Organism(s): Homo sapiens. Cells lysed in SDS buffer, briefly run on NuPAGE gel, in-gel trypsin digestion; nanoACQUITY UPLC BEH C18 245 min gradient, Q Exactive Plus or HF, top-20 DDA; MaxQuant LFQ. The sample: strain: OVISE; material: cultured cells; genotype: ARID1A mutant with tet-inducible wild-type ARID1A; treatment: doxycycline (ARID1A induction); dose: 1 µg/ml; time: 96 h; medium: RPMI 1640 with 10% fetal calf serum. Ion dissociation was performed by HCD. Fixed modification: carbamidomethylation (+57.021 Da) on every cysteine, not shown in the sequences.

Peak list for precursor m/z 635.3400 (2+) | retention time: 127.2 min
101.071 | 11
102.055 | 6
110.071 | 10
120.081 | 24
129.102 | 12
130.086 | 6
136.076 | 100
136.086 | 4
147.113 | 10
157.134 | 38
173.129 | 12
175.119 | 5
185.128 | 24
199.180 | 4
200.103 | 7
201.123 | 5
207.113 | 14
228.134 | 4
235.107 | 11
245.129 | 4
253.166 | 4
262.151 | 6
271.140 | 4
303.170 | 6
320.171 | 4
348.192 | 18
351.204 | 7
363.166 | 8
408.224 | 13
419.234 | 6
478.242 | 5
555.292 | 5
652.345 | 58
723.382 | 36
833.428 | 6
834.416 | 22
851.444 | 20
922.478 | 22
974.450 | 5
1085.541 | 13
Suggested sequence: ALYAQAPFGGFK (very strong)
Chemical formula: C62H88N14O15
Monoisotopic mass: 1268.6554 Da
Error: +7.9 ppm
Protein: Retinaldehyde dehydrogenase 3 (ALDH1A3, P47895)
Location: 470-481
Species: Homo sapiens
Precursor neutral mass: 1268.665 Da
Stretches of unproven order: A1-L2, G10-F11
Assignments:
mz,ion
136.076,imm Y
652.345,y6
157.134,a2
723.382,y7
120.081,imm F
185.128,b2
922.478,y9
834.416,y8-NH3
851.444,y8
348.192,b3
207.113,internal YA-CO
408.224,y4
1085.541,y10
129.102,y1-H2O
235.107,internal YA
101.071,imm Q
147.113,y1
363.166,internal YAQ
200.103,internal AQ
351.204,y3
130.086,y1-NH3
555.292,y5
245.129,internal PF
271.140,internal AQA